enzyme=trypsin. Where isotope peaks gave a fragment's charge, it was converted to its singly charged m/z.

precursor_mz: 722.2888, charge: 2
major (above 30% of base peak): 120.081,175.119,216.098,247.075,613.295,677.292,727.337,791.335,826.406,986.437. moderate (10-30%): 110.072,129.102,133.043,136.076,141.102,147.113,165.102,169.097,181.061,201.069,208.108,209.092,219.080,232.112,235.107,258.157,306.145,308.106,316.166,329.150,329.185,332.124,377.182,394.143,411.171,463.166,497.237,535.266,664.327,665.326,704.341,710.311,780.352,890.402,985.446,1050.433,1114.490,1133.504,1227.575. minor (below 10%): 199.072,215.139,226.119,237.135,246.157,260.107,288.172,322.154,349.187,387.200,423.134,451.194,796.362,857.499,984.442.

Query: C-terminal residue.
Arginine (R)

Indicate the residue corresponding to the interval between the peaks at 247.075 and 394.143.
The peaks are 147.068 apart, matching phenylalanine (F) with residue mass 147.068.

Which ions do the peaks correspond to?
120.08: imm(F)
133.04: imm(C(cam))
175.12: y1
219.08: a2
247.08: b2
258.16: y2-CH4SO
322.15: y2
387.20: y3-CH4SO
394.14: b3
423.13: int. DFC(cam)
451.19: y3
613.30: y5-CH4SO
677.29: y5
727.34: y6-CH4SO
791.34: y6
826.41: y7-CH4SO
890.40: y7
986.44: y8-CH4SO
1050.43: y8
1133.50: y9-CH4SO

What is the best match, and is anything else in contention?
MDFC(cam)VNPEEM(ox)R
ID confidence: 0.99

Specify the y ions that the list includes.
y1, y2, y3, y5, y6, y7 and y8.

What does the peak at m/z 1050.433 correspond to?
What appears at m/z 1050.433 is y8, namely the last 8 residues (CVNPEEMR), charge 1+.